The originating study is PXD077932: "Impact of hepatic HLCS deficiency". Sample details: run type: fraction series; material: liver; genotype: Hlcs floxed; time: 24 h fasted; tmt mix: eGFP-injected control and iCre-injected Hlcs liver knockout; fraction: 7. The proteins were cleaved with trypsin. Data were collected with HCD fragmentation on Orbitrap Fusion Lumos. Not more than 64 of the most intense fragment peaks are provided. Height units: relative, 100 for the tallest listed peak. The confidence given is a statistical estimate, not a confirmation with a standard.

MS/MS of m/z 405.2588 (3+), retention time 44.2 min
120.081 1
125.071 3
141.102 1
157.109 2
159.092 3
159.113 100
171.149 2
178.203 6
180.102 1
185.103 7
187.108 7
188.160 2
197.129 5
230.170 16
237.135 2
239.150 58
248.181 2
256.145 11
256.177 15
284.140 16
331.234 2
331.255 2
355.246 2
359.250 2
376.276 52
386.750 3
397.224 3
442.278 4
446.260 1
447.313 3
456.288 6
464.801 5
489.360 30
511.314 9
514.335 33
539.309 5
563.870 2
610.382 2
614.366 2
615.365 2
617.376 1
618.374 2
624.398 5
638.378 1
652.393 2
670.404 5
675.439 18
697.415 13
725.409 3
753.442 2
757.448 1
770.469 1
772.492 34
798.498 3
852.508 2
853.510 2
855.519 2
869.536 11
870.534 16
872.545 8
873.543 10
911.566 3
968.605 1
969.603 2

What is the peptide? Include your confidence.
{"SVVRPWIK[TMT6plex]": 0.99}

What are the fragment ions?
m/z 159.092: imm. W
m/z 159.113: a2
m/z 187.108: b2
m/z 230.170: whole tag
m/z 256.145: internal PW-CO
m/z 256.177: internal VR
m/z 284.140: internal PW
m/z 355.246: internal VVR
m/z 359.250: y1-NH3
m/z 376.276: y1
m/z 386.750: y4 2+
m/z 397.224: internal PWI
m/z 442.278: b4
m/z 456.288: y5-NH3 2+
m/z 464.801: y5 2+
m/z 489.360: y2
m/z 514.335: y6 2+
m/z 539.309: internal VRPW
m/z 563.870: y7 2+
m/z 675.439: y3
m/z 697.415: a6
m/z 725.409: b6
m/z 772.492: y4
m/z 911.566: y5-NH3

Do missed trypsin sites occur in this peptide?
Missed sites: 0.

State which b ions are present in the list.
b2, b4 and b6.

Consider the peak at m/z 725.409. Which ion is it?
m/z 725.409 is assigned as b6, that is, the first 6 residues (SVVRPW), charge 1+.

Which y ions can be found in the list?
y1, y2, y3, y4, y5, y6 and y7.